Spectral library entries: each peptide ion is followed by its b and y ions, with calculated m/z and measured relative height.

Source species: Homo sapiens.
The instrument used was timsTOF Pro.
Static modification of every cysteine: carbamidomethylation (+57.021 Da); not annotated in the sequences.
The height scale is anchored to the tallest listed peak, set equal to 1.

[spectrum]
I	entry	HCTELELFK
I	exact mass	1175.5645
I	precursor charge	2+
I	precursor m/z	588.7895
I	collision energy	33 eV
|mz|Abund|ion|
|---|---|---|
|294.181|1.00|y2|
|298.097|0.45|b2|
|399.145|0.48|b3|
|407.265|0.89|y3|
|528.187|0.38|b4|
|536.308|0.93|y4|
|641.271|0.98|b5|
|649.392|0.34|y5|
|770.314|0.64|b6|
|778.435|0.19|y6|
|879.482|0.35|y7|
|883.398|0.89|b7|
|1030.466|0.35|b8|
|1039.513|0.43|y8|

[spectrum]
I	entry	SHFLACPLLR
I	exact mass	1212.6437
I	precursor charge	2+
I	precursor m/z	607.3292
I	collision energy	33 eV
|mz|Abund|ion|
|---|---|---|
|225.098|0.67|b2|
|372.167|1.00|b3|
|485.251|0.49|b4|
|498.340|0.26|y4|
|556.288|0.11|b5|
|658.370|0.66|y5|
|716.318|0.41|b6|
|729.408|0.70|y6|
|842.492|0.36|y7|
|989.560|0.64|y8|

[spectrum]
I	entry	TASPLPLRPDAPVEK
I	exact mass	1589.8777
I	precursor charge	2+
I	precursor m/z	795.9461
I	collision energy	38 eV
|mz|Abund|ion|
|---|---|---|
|260.124|0.53|b3|
|276.155|0.75|y2|
|357.177|0.38|b4|
|375.224|0.46|y3|
|470.261|0.43|b5|
|472.277|0.33|y4|
|543.314|1.00|y5|
|567.314|0.32|b6|
|658.341|0.21|y6|
|680.398|0.36|b7|
|755.393|0.23|y7|
|911.495|0.64|y8|
|1024.579|0.23|y9|
|1048.579|0.70|b10|
|1119.616|0.21|b11|
|1121.631|0.23|y10|
|1216.668|0.21|b12|
|1234.715|0.46|y11|
|1315.737|0.09|b13|
|1331.768|0.20|y12|
|1418.800|0.36|y13|
|1444.779|0.63|b14|